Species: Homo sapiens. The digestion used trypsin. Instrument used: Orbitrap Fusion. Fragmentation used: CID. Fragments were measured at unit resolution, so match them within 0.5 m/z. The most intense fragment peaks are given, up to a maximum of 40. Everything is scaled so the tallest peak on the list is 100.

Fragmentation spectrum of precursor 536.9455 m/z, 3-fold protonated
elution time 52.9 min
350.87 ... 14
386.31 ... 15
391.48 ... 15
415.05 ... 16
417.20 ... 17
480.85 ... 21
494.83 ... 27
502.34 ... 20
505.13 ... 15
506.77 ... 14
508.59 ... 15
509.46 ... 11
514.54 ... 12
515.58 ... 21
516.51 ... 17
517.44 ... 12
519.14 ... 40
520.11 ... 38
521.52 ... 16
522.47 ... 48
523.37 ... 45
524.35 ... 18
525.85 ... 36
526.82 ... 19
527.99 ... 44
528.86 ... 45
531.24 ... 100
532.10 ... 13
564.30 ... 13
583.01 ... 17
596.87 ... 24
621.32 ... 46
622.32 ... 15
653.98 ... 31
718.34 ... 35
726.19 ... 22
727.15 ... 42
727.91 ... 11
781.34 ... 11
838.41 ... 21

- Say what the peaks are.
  {"b(5)++": 350.87, "b(1)+ or b(6)++": 386.31, "y(6)++": 391.48, "b(7)++": 415.05, "y(3)+": 417.20, "b(8)++": 494.83, "p-H2O+++": 531.24, "y(4)+": 564.30, "b(10)++": 596.87, "y(5)+": 621.32, "y(5)+ iso1": 622.32, "b(11)++": 653.98, "b(12)++": 718.34, "y(6)+": 781.34, "y(7)+": 838.41}

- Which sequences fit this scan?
  [TMT6plex]-RGTVGAGC[Carbamidomethyl]GFNQR, probability 0.99